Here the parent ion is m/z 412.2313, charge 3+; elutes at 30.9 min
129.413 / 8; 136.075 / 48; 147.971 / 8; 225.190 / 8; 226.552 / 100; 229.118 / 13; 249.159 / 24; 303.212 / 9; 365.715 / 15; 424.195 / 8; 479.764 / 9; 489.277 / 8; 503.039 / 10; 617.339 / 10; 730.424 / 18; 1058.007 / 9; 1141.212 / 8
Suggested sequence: YIVEIQGERK (confidence 99%)
Molecular formula: C55H91N15O17
Calculated monoisotopic mass: 1233.6717 Da
Precursor mass error: +0.3 ppm
Explained intensity: 49%
Bond coverage: 5 of 9
Precursor neutral mass: 1233.672 Da
Peak identities:
129.413 / 8 unknown; 136.075 / 48 imm(Y); 147.971 / 8 unknown; 225.190 / 8 unknown; 226.552 / 100 unknown; 229.118 / 13 internal-VE; 249.159 / 24 a2; 303.212 / 9 y2; 365.715 / 15 y6²⁺; 424.195 / 8 unknown; 479.764 / 9 y8²⁺; 489.277 / 8 y4; 503.039 / 10 unknown; 617.339 / 10 y5; 730.424 / 18 y6; 1058.007 / 9 unknown; 1141.212 / 8 unknown

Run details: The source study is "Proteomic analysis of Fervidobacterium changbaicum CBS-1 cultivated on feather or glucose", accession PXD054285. Species: Fervidobacterium changbaicum. The sample: strain: CBS-1; genome: CP026721. Digestion: trypsin. Tandem mass spectra were obtained on Orbitrap Exploris 480.